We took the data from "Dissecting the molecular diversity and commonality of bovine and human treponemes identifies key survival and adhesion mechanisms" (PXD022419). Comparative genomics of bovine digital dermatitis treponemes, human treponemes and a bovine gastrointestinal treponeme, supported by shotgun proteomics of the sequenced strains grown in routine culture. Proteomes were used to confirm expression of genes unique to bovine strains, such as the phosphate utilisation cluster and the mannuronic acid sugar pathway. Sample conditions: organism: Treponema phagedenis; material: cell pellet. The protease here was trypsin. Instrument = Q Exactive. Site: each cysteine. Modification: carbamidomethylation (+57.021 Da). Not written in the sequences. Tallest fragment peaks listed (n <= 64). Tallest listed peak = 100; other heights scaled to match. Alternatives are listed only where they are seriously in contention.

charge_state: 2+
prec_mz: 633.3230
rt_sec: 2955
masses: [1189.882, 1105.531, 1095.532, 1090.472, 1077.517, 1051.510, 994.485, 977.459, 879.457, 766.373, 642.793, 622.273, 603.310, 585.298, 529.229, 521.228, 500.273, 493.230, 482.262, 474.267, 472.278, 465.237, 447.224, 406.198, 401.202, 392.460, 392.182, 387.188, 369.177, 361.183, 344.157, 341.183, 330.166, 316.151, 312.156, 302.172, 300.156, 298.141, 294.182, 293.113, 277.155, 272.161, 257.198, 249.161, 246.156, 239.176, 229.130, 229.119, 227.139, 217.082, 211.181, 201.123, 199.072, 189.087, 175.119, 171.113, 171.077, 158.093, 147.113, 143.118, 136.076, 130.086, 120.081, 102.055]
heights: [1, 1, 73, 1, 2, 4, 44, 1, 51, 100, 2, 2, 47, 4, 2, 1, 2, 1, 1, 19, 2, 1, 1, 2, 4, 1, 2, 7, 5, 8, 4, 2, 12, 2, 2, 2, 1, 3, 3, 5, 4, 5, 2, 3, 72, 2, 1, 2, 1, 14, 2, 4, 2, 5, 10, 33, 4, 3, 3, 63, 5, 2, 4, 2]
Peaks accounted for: y1 +R at 175.119; y2 +A at 246.156; y3 +D at 361.183; y4 +I at 474.267; y5 +E at 603.310; y6 +Y at 766.373; y7 +L at 879.457; y8 +D at 994.485; y9 +T at 1095.532; b2 +AV at 171.113; b3 +T at 272.161; b4 +D at 387.188; b5 +L at 500.273; y1-NH3 at 158.093; y2-NH3 at 229.130; y3-NH3 at 344.157; y5-H2O at 585.298; y8-NH3 at 977.459; y9-H2O at 1077.517; b4-H2O at 369.177; b5-H2O at 482.262; a2 at 143.118; a5 at 472.278; int(TD-CO) at 189.087; int(TD-H2O) at 199.072; int(VT) at 201.123; int(TD) at 217.082; int(DL) at 229.119; int(LY-CO) at 249.161; int(LY) at 277.155; int(YE) at 293.113; int(VTD-H2O) at 298.141; int(IDA) at 300.156; int(TDL-H2O) at 312.156; int(VTD) at 316.151; int(TDL) at 330.166; int(DLY) at 392.182; int(LYE) at 406.198; int(TDLY) at 493.230; int(DLYE) at 521.228; imm. E at 102.055; imm. Y at 136.076
Suggested sequence: AVTDLYEIDAR (high, 99%)
PTMs: none; Share of listed intensity explained: 93%; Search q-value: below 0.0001; Protein match: Flagellar filament outer layer protein FlaA (FUT82_03555, A0A0B7GZY4); Order not fixed by the main ion series: A1-V2